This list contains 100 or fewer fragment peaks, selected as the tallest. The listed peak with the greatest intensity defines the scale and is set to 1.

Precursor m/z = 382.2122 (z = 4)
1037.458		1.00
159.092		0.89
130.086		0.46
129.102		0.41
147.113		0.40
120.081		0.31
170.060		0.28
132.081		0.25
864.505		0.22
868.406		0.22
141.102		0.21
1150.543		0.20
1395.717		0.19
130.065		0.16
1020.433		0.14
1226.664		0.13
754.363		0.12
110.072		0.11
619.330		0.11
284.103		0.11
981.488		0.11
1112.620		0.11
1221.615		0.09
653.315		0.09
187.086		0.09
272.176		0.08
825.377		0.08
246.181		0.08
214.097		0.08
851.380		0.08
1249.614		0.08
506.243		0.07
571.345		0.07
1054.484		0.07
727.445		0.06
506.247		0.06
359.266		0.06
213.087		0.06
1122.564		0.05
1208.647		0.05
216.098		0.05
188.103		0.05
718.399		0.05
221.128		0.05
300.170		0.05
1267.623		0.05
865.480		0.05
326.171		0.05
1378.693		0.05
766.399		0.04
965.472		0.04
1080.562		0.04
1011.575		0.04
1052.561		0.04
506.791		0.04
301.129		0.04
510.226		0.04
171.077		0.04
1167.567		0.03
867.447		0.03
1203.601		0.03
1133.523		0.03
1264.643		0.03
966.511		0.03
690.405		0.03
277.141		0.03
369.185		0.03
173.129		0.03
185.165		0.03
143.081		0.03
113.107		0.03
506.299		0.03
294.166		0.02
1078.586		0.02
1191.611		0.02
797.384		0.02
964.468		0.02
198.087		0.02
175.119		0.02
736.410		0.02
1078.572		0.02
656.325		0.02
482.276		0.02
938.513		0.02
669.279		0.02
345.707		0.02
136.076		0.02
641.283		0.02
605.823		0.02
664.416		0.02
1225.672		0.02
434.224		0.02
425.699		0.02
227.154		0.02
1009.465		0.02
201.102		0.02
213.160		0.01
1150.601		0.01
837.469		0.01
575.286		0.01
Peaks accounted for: 110.072 -> imm(H); 120.081 -> imm(F); 129.102 -> y1-H2O+; 130.086 -> y1-NH3+; 147.113 -> y1+; 159.092 -> imm(W); 246.181 -> y2+; 272.176 -> a2+; 300.170 -> b2+; 326.171 -> PDL internal; 359.266 -> y3+; 369.185 -> RPD internal; 506.247 -> HRPD internal; 571.345 -> y5+; 575.286 -> b9-H2O++; 727.445 -> y6+; 864.505 -> y7+; 1011.575 -> y8+; 1112.620 -> y9+; 1150.543 -> b9-NH3+; 1167.567 -> b9+; 1208.647 -> y10-H2O+; 1226.664 -> y10+; 1395.717 -> y11-NH3+
Leading candidate: LWNTFHRPDLVK
Estimated probability: 99%
Other possibilities: -
PTMs: none; Molecular formula: C72H108N20O17; Matched intensity: 45%; Cleavages seen: 9 of 11; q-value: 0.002; Order taken from the database: L1-W2, P8-D9

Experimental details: Species in the dataset: Spodoptera frugiperda and Trichoplusia ni. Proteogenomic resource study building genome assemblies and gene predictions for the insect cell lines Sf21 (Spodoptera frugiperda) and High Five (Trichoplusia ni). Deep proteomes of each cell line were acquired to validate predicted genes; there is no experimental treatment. Recorded for this sample: strain: Sf21; material: cells; extract: tryptic peptides, high pH reversed-phase prefractionated; method: MaxQuant Andromeda peak list, HCD FTMS. Enzymatic digestion was performed using trypsin. Charge deconvolution was applied to those fragments whose charge was readable.